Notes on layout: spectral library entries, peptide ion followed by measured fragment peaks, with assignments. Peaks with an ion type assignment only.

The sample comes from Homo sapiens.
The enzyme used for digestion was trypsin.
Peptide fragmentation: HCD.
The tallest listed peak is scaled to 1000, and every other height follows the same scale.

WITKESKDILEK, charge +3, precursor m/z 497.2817
BEGIN PEAKS
101.108 [19] <imm(K)>
102.055 [112] <imm(E)>
129.103 [1000] <y1-H2O>
130.087 [251] <y1-NH3>
147.113 [202] <y1>
159.092 [461] <imm(W)>
243.150 [86] <y4-NH3(2+)>
258.146 [143] <y2-H2O>
272.174 [226] <a2>
276.156 [88] <y2>
389.241 [85] <y3>
472.261 [18] <y8-H2O(2+)>
486.243 [29] <b8-NH3(2+)>
502.325 [63] <y4>
595.836 [35] <y10(2+)>
617.347 [132] <y5>
832.474 [35] <y7>
943.512 [57] <y8-H2O>
END PEAKS
Estimated confidence: secure, 99%

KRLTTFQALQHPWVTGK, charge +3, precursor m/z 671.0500
BEGIN PEAKS
110.072 [193] <imm(H)>
120.081 [70] <imm(F)>
129.103 [338] <y1-H2O>
130.087 [76] <y1-NH3>
147.114 [232] <y1>
157.134 [294] <internal-AL-CO>
185.129 [139] <internal-AL>
186.125 [46] <y2-H2O>
201.124 [83] <internal-VT>
204.135 [209] <y2>
242.151 [65] <internal-LQ>
284.140 [48] <internal-PW>
305.183 [415] <y3>
365.224 [50] <b6-H2O(2+)>
403.721 [53] <y7-H2O(2+)>
404.252 [158] <y4>
412.725 [229] <y7(2+)>
438.260 [72] <b7(2+)>
468.245 [55] <y8-NH3(2+)>
473.779 [292] <b8(2+)>
476.757 [46] <y8(2+)>
530.318 [262] <b9(2+)>
590.332 [45] <y5>
594.352 [510] <b10(2+)>
654.368 [73] <b11-NH3(2+)>
662.883 [812] <b11(2+)>
665.040 [244] <p-H2O(3+)>
665.377 [646] <p-NH3(3+)>
687.386 [1000] <y6>
747.454 [61] <b6>
806.424 [71] <y7-H2O>
824.447 [446] <y7>
853.984 [412] <b14(2+)>
904.505 [236] <b15(2+)>
933.019 [226] <b16(2+)>
934.501 [77] <y8-H2O>
935.480 [186] <y8-NH3>
942.027 [206] <y16(2+)>
946.550 [82] <b8>
952.500 [356] <y8>
1059.626 [63] <b9>
1065.588 [64] <y9>
1136.637 [73] <y10>
1187.704 [178] <b10>
1188.697 [188] <b10 M+1>
END PEAKS
Estimated confidence: secure, 99%

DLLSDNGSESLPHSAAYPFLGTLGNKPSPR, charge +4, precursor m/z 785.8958
BEGIN PEAKS
110.071 [40] <imm(H)>
120.081 [286] <imm(F)>
136.076 [249] <imm(Y)>
143.119 [35] <internal-LG-CO>
171.114 [39] <internal-LG>
175.119 [90] <y1>
197.129 [43] <internal-TL-H2O>
199.181 [42] <internal-LL-CO>
201.123 [1000] <a2>
211.144 [32] <internal-LP>
215.139 [128] <internal-TL>
217.133 [103] <internal-PF-CO>
227.176 [28] <internal-LL>
229.118 [663] <b2>
235.119 [123] <internal-PH>
245.129 [107] <internal-PF>
298.175 [82] <internal-SLP>
342.201 [84] <b3>
358.212 [29] <internal-PFL>
456.256 [194] <y4>
464.223 [76] <internal-PHSAA>
513.786 [31] <y10(2+)>
514.290 [35] <y10(2+) M+1>
570.333 [33] <y11(2+)>
584.353 [70] <y5>
627.289 [179] <internal-PHSAAY>
670.693 [28] <y19(3+)>
692.396 [151] <y13(2+)>
755.416 [285] <y7>
868.492 [121] <y8>
888.463 [82] <y17(2+)>
957.007 [70] <y18(2+)>
969.556 [36] <y9>
1005.534 [189] <y19(2+)>
1026.571 [385] <y10>
1139.643 [43] <y11>
1286.713 [33] <y12>
1383.768 [223] <y13>
END PEAKS
Estimated confidence: secure, 99%

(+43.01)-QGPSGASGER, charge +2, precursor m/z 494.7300
BEGIN PEAKS
70.066 [1000] <imm(P)>
84.045 [596] <imm(E-H2O)>
101.071 [394] <imm(Q)>
102.056 [47] <imm(E)>
129.067 [215] <internal-GA>
144.077 [386] <a1>
155.082 [71] <internal-GP>
172.072 [538] <b1>
175.120 [256] <y1>
212.068 [210] <b2-NH3>
229.094 [56] <b2>
304.160 [51] <y2>
344.161 [46] <y3-NH3>
448.217 [331] <y4>
519.256 [236] <y5>
576.273 [449] <y6>
645.292 [62] <y7-H2O>
663.299 [369] <y7>
760.359 [194] <y8>
817.379 [648] <y9>
END PEAKS
Estimated confidence: probable, 90%